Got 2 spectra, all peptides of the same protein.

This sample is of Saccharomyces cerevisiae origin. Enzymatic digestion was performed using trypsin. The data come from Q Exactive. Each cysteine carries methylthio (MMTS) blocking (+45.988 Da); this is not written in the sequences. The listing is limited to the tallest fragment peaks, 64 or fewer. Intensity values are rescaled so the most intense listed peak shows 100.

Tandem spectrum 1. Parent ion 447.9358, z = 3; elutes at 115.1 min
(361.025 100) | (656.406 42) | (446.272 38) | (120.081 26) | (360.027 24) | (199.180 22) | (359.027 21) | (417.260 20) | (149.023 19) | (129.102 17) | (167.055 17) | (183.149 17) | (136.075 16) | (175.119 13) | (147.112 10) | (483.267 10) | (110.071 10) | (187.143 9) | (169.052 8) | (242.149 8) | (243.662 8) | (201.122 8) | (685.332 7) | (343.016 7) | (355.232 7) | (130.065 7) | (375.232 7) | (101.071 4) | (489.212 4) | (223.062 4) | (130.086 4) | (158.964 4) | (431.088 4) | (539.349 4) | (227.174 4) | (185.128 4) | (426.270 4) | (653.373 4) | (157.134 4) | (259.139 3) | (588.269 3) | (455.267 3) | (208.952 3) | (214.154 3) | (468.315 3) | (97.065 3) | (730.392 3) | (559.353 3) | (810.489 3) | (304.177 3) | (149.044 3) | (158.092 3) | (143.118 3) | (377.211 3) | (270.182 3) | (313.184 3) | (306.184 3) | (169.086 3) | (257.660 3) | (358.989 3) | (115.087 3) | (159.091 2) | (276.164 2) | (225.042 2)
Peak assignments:
  101.071 imm. Q
  158.092 y1-NH3
  175.119 y1
  199.180 a2
  227.174 b2
  259.139 y2-NH3
  276.164 y2
  313.184 QLA internal
  355.232 b3
  375.232 y3
  426.270 LQLA internal
  446.272 y4
  468.315 b4
  539.349 b5
  559.353 y5
  656.406 y6
Top candidate: LLQLAM[Oxidation]PIAVTR
Match confidence: 0.99
Other contenders: none close

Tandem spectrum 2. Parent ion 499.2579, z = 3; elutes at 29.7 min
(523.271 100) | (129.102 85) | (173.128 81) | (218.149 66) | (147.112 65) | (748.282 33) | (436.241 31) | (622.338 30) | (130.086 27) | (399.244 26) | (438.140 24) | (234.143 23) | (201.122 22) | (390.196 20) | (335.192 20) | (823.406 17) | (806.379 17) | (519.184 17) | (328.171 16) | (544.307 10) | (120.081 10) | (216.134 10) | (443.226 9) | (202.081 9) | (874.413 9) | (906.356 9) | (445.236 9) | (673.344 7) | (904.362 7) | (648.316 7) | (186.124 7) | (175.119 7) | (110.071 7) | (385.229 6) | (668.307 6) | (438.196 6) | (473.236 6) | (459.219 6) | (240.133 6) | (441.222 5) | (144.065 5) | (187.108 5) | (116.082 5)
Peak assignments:
  129.102 y1-H2O
  130.086 y1-NH3
  147.112 y1
  173.128 a2
  187.108 VS internal
  201.122 b2
  202.081 SN internal
  216.134 y2-H2O
  234.143 y2
  328.171 b6-H2O++
  335.192 y3
  436.241 y4
  473.236 KNTE internal
  523.271 y5
  544.307 b5
  622.338 y6
  648.316 y12++
  673.344 b6
  806.379 y8-NH3
  823.406 y8
  874.413 b8
Top candidate: SLKNTESNVSTTSK
Match confidence: 0.99
Other contenders: none close

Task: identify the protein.
Protein LDB19 (LDB19, Q12502).

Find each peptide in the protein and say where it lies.
SLKNTESNVSTTSK (73-86), LLQLAMPIAVTR (257-268).

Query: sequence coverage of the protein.
A total of 26 of 818 residues (3%).